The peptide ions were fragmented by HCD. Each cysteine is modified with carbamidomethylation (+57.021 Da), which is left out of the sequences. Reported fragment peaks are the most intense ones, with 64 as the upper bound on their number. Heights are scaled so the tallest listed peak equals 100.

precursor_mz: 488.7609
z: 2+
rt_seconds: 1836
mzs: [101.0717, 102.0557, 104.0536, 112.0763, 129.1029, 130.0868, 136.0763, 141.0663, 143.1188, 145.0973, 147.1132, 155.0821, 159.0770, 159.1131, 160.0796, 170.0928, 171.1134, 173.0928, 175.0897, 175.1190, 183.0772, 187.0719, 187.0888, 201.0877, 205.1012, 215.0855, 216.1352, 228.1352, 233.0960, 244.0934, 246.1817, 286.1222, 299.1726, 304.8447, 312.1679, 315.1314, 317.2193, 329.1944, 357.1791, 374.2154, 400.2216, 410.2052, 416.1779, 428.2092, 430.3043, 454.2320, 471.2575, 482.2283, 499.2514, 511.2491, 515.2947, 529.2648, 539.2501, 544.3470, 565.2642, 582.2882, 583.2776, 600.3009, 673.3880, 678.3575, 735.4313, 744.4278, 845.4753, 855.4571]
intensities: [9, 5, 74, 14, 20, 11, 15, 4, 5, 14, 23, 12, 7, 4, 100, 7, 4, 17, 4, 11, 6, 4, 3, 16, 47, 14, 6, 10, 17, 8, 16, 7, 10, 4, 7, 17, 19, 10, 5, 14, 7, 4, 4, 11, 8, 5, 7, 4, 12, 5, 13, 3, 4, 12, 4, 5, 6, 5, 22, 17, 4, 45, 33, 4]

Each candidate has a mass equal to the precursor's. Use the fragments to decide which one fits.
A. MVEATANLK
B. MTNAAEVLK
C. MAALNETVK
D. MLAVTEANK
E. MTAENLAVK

Answer: E, MTAENLAVK. Looking at matched b and y ions, we get 2 for A, 4 for B, 3 for C, 2 for D and 9 for E.

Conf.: 0.99
Annotation: 102.0557 is imm. E; 104.0536 is imm. M; 129.1029 is y1-H2O; 130.0868 is y1-NH3; 143.1188 is int AV-CO; 145.0973 is int TA-CO; 147.1132 is y1; 155.0821 is int TA-H2O; 171.1134 is int AV; 173.0928 is int TA; 183.0772 is int AE-H2O; 201.0877 is int AE; 205.1012 is a2; 215.0855 is b2-H2O; 228.1352 is int NL; 233.0960 is b2; 244.0934 is int EN; 246.1817 is y2; 286.1222 is b3-H2O; 299.1726 is int NLA; 315.1314 is int AEN; 317.2193 is y3; 357.1791 is int ENL; 416.1779 is int TAEN; 430.3043 is y4; 544.3470 is y5; 673.3880 is y6; 744.4278 is y7; 845.4753 is y8